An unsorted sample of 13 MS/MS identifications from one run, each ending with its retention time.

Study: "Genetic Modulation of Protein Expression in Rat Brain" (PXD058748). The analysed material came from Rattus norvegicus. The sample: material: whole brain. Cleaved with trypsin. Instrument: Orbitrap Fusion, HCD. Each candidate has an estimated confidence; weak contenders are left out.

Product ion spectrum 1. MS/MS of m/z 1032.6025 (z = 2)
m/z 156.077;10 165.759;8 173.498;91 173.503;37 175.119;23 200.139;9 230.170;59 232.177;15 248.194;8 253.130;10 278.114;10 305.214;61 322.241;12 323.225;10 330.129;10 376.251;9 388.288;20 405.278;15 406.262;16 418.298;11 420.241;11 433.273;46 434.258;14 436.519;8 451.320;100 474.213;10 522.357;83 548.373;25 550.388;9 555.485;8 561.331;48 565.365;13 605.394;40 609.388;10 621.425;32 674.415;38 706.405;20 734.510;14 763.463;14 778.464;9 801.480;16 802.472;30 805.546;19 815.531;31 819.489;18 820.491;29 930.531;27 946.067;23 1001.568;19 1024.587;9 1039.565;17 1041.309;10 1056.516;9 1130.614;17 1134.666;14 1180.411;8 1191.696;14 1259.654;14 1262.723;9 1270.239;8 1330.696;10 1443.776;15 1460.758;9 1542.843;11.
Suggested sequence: (tmtpro)-QQLQQAEEALVAK(tmtpro)
ID confidence: 0.99
Peak annotations: {"305.214": "cleaved tag", "330.129": "internal AEE", "405.278": "a1", "433.273": "b1", "451.320": "y1", "522.357": "y2", "561.331": "b2", "621.425": "y3", "674.415": "b3", "734.510": "y4", "802.472": "b4", "805.546": "y5", "930.531": "b5", "1001.568": "b6", "1130.614": "b7", "1134.666": "y8", "1259.654": "b8", "1262.723": "y9", "1330.696": "b9", "1443.776": "b10", "1542.843": "b11"}
Recorded at 80.8 min

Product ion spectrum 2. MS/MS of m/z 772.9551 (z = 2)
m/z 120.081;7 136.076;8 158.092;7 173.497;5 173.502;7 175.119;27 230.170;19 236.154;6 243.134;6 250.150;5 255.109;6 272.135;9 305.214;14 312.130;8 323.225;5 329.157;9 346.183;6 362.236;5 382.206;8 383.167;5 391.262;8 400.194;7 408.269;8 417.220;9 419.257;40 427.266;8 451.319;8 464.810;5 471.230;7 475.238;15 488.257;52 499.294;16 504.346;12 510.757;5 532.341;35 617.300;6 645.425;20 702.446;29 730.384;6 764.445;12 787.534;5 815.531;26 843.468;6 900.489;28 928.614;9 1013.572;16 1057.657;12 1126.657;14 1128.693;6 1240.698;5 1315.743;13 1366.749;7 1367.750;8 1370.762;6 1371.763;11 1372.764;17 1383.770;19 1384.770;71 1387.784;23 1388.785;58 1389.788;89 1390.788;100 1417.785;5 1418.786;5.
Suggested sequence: (tmtpro)-NLLGLLEAAGNR
ID confidence: 0.99
Peak annotations: {"158.092": "y1-NH3", "175.119": "y1", "243.134": "internal LE", "272.135": "y2-NH3", "305.214": "cleaved tag", "329.157": "y3-NH3", "346.183": "y3", "391.262": "a1", "400.194": "y4-NH3", "417.220": "y4", "419.257": "b1", "471.230": "y5-NH3", "488.257": "y5", "504.346": "a2", "532.341": "b2", "617.300": "y6", "645.425": "b3", "702.446": "b4", "730.384": "y7", "764.445": "parent-NH3^2", "787.534": "a5", "815.531": "b5", "843.468": "y8", "900.489": "y9", "928.614": "b6", "1013.572": "y10", "1057.657": "b7", "1126.657": "y11", "1128.693": "b8"}
Recorded at 95.2 min

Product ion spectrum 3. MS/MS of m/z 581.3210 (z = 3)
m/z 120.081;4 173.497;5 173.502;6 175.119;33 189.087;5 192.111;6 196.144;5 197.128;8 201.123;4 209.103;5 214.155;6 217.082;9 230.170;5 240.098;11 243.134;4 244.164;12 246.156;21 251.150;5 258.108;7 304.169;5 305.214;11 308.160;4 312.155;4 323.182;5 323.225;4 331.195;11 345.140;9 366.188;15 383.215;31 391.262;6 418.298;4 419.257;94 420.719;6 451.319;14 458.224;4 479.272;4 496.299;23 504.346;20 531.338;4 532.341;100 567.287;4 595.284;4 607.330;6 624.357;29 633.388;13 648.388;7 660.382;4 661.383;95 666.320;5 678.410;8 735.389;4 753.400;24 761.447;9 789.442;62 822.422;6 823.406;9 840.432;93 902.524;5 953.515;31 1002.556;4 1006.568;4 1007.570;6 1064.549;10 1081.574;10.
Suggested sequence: (tmtpro)-NLEQISEQIHAR
ID confidence: 0.99
Peak annotations: {"175.119": "y1", "189.087": "internal SE-CO", "192.111": "y3^2", "201.123": "internal IS", "209.103": "internal HA", "217.082": "internal SE", "240.098": "internal EQ-H2O", "243.134": "internal LE", "246.156": "y2", "251.150": "internal IH", "258.108": "internal EQ", "304.169": "y5-NH3^2", "305.214": "cleaved tag", "345.140": "internal SEQ", "366.188": "y3-NH3", "383.215": "y3", "391.262": "a1", "419.257": "b1", "420.719": "y7^2", "458.224": "internal EQIS", "479.272": "y4-NH3", "496.299": "y4", "504.346": "a2", "532.341": "b2", "607.330": "y5-NH3", "624.357": "y5", "633.388": "a3", "661.383": "b3", "735.389": "y6-H2O", "753.400": "y6", "761.447": "a4", "789.442": "b4", "822.422": "y7-H2O", "823.406": "y7-NH3", "840.432": "y7", "902.524": "b5", "953.515": "y8", "1064.549": "y9-NH3", "1081.574": "y9"}
Recorded at 53.9 min

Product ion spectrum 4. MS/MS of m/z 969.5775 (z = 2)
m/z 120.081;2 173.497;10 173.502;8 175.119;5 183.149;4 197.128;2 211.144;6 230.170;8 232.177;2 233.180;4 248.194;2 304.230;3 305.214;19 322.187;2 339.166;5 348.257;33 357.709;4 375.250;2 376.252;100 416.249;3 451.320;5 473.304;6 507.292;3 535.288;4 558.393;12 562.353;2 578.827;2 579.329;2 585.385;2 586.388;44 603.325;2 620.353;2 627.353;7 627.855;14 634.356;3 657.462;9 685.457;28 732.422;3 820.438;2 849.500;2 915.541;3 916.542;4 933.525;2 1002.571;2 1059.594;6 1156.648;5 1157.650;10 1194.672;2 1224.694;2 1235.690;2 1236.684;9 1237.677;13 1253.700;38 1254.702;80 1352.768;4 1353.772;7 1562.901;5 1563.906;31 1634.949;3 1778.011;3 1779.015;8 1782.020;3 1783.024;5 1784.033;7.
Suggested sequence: (tmtpro)-APLVPPGSPVVNALFR
ID confidence: 0.99
Peak annotations: {"120.081": "imm F", "175.119": "y1", "183.149": "internal PL-CO", "197.128": "internal VP", "211.144": "internal PL", "305.214": "cleaved tag", "322.187": "y2", "339.166": "internal PPGS", "348.257": "a1", "376.252": "b1", "473.304": "b2", "535.288": "internal PPGSPV", "558.393": "a3", "578.827": "y11^2", "579.329": "y11^2+i", "586.388": "b3", "603.325": "y5-NH3", "620.353": "y5", "627.353": "y12^2", "657.462": "a4", "685.457": "b4", "915.541": "y8", "916.542": "y8+i", "1002.571": "y9", "1059.594": "y10", "1156.648": "y11", "1235.690": "y12-H2O", "1236.684": "y12-NH3", "1253.700": "y12", "1352.768": "y13", "1562.901": "y15"}
Recorded at 94.9 min

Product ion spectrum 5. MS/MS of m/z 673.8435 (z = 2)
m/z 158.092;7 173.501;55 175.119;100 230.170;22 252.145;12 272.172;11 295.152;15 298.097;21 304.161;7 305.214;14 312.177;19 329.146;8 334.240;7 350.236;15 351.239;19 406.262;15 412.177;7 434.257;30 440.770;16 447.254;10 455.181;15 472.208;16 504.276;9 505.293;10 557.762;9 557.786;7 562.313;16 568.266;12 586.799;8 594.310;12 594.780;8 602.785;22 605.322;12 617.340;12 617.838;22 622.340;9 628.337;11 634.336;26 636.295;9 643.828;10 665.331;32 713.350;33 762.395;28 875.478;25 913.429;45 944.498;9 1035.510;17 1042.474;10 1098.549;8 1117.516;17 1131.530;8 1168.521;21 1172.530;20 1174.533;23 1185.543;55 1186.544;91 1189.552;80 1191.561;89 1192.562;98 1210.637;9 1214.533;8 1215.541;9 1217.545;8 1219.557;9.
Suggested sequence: (tmtpro)-EAEQLC(cam)HR
ID confidence: 0.99
Peak annotations: {"158.092": "y1-NH3", "175.119": "y1", "295.152": "y2-NH3", "305.214": "cleaved tag", "312.177": "y2", "329.146": "internal AEQ", "406.262": "a1", "434.257": "b1", "455.181": "y3-NH3", "472.208": "y3", "505.293": "b2", "568.266": "y4-NH3", "634.336": "b3", "665.331": "parent-NH3^2", "713.350": "y5", "762.395": "b4", "875.478": "b5", "913.429": "y7", "1035.510": "b6"}
Recorded at 14.5 min

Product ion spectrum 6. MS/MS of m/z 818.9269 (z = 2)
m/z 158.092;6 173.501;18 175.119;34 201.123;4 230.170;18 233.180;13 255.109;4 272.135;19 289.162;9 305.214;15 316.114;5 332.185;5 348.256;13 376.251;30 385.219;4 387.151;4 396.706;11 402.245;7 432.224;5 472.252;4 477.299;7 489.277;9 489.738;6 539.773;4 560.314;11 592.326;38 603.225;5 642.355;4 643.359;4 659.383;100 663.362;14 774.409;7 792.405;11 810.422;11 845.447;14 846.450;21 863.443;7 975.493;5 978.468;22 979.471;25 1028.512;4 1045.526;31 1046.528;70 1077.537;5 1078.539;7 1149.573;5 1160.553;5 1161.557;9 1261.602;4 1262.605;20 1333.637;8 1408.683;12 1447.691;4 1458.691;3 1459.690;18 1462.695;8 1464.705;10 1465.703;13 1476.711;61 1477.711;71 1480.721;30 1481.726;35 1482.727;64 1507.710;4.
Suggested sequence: (tmtpro)-ATDAEADVASLNR
ID confidence: 0.99
Peak annotations: {"158.092": "y1-NH3", "175.119": "y1", "201.123": "internal SL", "272.135": "y2-NH3", "289.162": "y2", "305.214": "cleaved tag", "316.114": "internal DAE", "348.256": "a1", "376.251": "b1", "385.219": "y3-NH3", "387.151": "internal DAEA", "402.245": "y3", "472.252": "y4-NH3", "477.299": "b2", "489.277": "y4", "560.314": "y5", "592.326": "b3", "642.355": "y6-NH3", "659.383": "y6", "663.362": "b4", "774.409": "y7", "792.405": "b5", "845.447": "y8", "863.443": "b6", "978.468": "b7", "979.471": "b7+i", "1045.526": "y10", "1077.537": "b8", "1160.553": "y11", "1261.602": "y12"}
Recorded at 40.0 min

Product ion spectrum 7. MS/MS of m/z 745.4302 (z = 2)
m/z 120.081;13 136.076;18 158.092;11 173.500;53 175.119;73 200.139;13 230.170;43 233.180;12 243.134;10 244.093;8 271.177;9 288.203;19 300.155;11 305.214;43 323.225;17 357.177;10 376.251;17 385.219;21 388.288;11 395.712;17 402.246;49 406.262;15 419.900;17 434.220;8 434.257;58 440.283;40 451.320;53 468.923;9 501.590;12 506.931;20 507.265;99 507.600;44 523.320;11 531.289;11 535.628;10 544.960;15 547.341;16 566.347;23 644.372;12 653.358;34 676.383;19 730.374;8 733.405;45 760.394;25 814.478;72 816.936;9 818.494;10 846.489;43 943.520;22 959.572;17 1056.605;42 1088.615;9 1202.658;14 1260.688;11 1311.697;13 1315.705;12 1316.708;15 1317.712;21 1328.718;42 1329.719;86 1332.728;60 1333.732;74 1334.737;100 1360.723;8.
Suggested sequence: (tmtpro)-EIEGLLENIR
ID confidence: 0.99
Peak annotations: {"158.092": "y1-NH3", "175.119": "y1", "271.177": "y2-NH3", "288.203": "y2", "300.155": "internal IEG", "305.214": "cleaved tag", "357.177": "internal LEN", "385.219": "y3-NH3", "402.246": "y3", "406.262": "a1", "434.257": "b1", "531.289": "y4", "547.341": "b2", "644.372": "y5", "676.383": "b3", "733.405": "b4", "814.478": "y7", "818.494": "a5", "846.489": "b5", "943.520": "y8", "959.572": "b6", "1056.605": "y9", "1088.615": "b7", "1202.658": "b8"}
Recorded at 91.1 min

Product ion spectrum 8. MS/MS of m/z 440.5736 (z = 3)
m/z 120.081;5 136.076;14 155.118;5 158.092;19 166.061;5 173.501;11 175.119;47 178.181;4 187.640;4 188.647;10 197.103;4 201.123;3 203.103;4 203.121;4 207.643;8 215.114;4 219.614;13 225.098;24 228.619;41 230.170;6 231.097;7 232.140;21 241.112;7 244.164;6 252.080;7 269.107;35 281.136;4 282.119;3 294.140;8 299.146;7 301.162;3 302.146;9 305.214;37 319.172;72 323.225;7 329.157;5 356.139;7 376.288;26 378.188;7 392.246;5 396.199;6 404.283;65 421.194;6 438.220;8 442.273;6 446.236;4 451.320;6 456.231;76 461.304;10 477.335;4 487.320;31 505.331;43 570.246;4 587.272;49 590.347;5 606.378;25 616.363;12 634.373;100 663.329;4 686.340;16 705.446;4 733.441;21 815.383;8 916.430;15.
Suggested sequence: (tmtpro)-VTEVMHSGR
ID confidence: 0.99
Peak annotations: {"158.092": "y1-NH3", "175.119": "y1", "197.103": "internal HS-CO", "203.103": "internal TE-CO", "215.114": "y2-NH3", "219.614": "y4-H2O^2", "225.098": "internal HS", "228.619": "y4^2", "231.097": "internal TE", "232.140": "y2", "241.112": "internal MH-CO", "269.107": "internal MH", "282.119": "internal HSG", "294.140": "y5^2", "301.162": "y3-H2O", "302.146": "y3-NH3", "305.214": "cleaved tag", "319.172": "y3", "356.139": "internal MHS", "376.288": "a1", "404.283": "b1", "438.220": "y4-H2O", "456.231": "y4", "477.335": "a2", "487.320": "b2-H2O", "505.331": "b2", "570.246": "y5-NH3", "587.272": "y5", "606.378": "a3", "616.363": "b3-H2O", "634.373": "b3", "686.340": "y6", "705.446": "a4", "733.441": "b4", "815.383": "y7", "916.430": "y8"}
Recorded at 24.2 min

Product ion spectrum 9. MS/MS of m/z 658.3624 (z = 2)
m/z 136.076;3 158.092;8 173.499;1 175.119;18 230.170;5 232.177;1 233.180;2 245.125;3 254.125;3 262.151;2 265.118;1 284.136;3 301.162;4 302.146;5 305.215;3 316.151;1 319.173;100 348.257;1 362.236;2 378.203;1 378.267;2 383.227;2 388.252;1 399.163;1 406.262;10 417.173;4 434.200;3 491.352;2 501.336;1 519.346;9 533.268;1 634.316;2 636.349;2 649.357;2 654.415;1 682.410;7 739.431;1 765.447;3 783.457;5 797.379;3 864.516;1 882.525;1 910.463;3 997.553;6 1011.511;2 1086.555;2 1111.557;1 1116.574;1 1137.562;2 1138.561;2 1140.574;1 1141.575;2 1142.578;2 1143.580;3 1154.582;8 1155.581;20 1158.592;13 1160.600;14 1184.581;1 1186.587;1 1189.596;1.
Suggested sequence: (tmtpro)-TIYTVDGSR
ID confidence: 0.99
Peak annotations: {"136.076": "imm Y", "158.092": "y1-NH3", "175.119": "y1", "245.125": "y2-NH3", "262.151": "y2", "265.118": "internal YT", "301.162": "y3-H2O", "302.146": "y3-NH3", "305.215": "cleaved tag", "316.151": "internal TVD", "319.173": "y3", "378.203": "internal IYT", "378.267": "a1", "406.262": "b1", "417.173": "y4-NH3", "434.200": "y4", "491.352": "a2", "501.336": "b2-H2O", "519.346": "b2", "533.268": "y5", "634.316": "y6", "649.357": "parent-H2O^2", "654.415": "a3", "682.410": "b3", "765.447": "b4-H2O", "783.457": "b4", "797.379": "y7", "864.516": "b5-H2O", "882.525": "b5", "910.463": "y8", "997.553": "b6"}
Recorded at 29.3 min

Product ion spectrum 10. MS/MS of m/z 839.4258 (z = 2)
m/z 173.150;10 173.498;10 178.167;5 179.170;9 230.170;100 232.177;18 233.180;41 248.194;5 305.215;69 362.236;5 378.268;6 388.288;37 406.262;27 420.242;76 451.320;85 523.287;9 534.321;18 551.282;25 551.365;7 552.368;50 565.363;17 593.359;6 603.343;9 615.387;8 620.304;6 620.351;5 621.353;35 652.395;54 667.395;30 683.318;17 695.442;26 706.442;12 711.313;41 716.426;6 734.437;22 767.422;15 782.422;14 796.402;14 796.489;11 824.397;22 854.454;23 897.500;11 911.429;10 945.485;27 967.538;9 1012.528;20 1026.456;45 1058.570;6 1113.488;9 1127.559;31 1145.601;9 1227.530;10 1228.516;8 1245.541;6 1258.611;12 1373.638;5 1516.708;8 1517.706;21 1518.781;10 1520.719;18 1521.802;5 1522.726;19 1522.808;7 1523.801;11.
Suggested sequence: (tmtpro)-DMC(cam)LSDSNK(tmtpro)
ID confidence: 0.99
Peak annotations: {"305.215": "cleaved tag", "420.242": "b1", "451.320": "y1", "523.287": "a2", "551.282": "b2", "565.363": "y2", "652.395": "y3", "683.318": "a3", "711.313": "b3", "767.422": "y4", "796.402": "a4", "824.397": "b4", "854.454": "y5", "911.429": "b5", "967.538": "y6", "1026.456": "b6", "1113.488": "b7", "1227.530": "b8", "1258.611": "y8"}
Probably mixed in: (tmtpro)-TQSIYDDTK(tmtpro), charge 2, m/z 839.96; its peaks: b2 534.321, y2 552.368, b3 621.353, y3 667.395, b4 734.437, y4 782.422, b5 897.500, y5 945.485, b6 1012.528, y6 1058.570, b7 1127.559, y7 1145.601
Recorded at 34.4 min

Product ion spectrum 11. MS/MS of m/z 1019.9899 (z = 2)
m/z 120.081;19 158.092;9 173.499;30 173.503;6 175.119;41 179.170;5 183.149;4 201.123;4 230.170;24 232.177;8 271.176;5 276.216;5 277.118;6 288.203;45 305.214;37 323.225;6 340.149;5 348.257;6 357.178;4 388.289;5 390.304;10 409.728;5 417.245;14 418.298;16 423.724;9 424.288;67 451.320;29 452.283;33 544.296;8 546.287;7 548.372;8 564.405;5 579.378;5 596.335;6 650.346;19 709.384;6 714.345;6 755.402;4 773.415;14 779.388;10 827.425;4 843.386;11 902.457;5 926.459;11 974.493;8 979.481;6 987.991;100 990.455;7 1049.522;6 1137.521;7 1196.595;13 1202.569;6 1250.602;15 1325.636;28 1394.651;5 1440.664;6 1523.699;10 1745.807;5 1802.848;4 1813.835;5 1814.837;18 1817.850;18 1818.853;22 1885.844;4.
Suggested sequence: (tmtpro)-FM(ox)DEFFEQVEEIR
ID confidence: 0.99
Peak annotations: {"120.081": "imm F", "158.092": "y1-NH3", "175.119": "y1", "271.176": "y2-NH3", "288.203": "y2", "305.214": "cleaved tag", "357.178": "internal EQV", "417.245": "y3", "424.288": "a1", "452.283": "b1", "546.287": "y4", "650.346": "b3-CH4SO", "714.345": "b3", "755.402": "y6-H2O", "773.415": "y6", "779.388": "b4-CH4SO", "843.386": "b4", "902.457": "y7", "926.459": "b5-CH4SO", "987.991": "parent-CH4SO^2", "990.455": "b5", "1049.522": "y8", "1137.521": "b6", "1196.595": "y9", "1202.569": "b7-CH4SO", "1325.636": "y10", "1440.664": "y11", "1523.699": "y12-CH4SO"}
Recorded at 93.1 min

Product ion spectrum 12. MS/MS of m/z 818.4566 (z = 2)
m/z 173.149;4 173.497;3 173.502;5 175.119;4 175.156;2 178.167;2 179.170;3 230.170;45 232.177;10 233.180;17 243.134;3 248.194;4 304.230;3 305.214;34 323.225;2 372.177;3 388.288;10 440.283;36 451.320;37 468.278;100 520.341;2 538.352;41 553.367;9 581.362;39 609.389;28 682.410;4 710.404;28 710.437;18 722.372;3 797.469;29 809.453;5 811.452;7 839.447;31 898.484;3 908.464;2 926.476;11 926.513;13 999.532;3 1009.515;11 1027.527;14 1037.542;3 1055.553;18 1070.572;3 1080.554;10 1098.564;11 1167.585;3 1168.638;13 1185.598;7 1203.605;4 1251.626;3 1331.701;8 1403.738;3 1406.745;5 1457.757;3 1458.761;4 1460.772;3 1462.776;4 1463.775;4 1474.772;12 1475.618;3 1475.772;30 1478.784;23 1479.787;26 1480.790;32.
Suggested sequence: (tmtpro)-YIEESTASK(tmtpro)
ID confidence: 0.99
Peak annotations: {"243.134": "internal IE", "305.214": "cleaved tag", "372.177": "internal IEE", "440.283": "a1", "451.320": "y1", "468.278": "b1", "520.341": "y2-H2O", "538.352": "y2", "553.367": "a2", "581.362": "b2", "609.389": "y3", "682.410": "a3", "710.404": "b3", "710.437": "y4", "797.469": "y5", "809.453": "parent-H2O^2", "811.452": "a4", "839.447": "b4", "898.484": "a5", "908.464": "b5-H2O", "926.476": "b5", "926.513": "y6", "999.532": "a6", "1009.515": "b6-H2O", "1027.527": "b6", "1037.542": "y7-H2O", "1055.553": "y7", "1070.572": "a7", "1080.554": "b7-H2O", "1098.564": "b7", "1167.585": "b8-H2O", "1168.638": "y8", "1185.598": "b8"}
Recorded at 34.5 min

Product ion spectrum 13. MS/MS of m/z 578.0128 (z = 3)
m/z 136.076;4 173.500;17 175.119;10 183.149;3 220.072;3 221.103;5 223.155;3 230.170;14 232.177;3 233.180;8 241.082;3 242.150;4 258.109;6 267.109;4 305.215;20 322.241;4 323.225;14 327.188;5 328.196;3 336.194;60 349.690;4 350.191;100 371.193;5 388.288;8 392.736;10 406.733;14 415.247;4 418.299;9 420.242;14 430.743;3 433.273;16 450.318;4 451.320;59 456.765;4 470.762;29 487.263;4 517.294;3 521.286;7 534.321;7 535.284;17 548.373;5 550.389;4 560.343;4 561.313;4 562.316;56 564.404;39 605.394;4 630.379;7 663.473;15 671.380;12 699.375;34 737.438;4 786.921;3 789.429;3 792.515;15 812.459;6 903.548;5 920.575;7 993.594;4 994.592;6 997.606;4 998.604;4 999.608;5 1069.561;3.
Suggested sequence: (tmtpro)-QEHIQEVLK(tmtpro)
ID confidence: 0.99
Peak annotations: {"242.150": "internal IQ", "258.109": "internal QE", "267.109": "internal EH", "305.215": "cleaved tag", "350.191": "b3^2", "371.193": "internal IQE", "406.733": "b4^2", "433.273": "b1", "451.320": "y1", "470.762": "b5^2", "534.321": "a2", "535.284": "b6^2", "562.316": "b2", "564.404": "y2", "663.473": "y3", "671.380": "a3", "699.375": "b3", "792.515": "y4", "812.459": "b4", "903.548": "y5-NH3", "920.575": "y5", "1069.561": "b6"}
Recorded at 39.6 min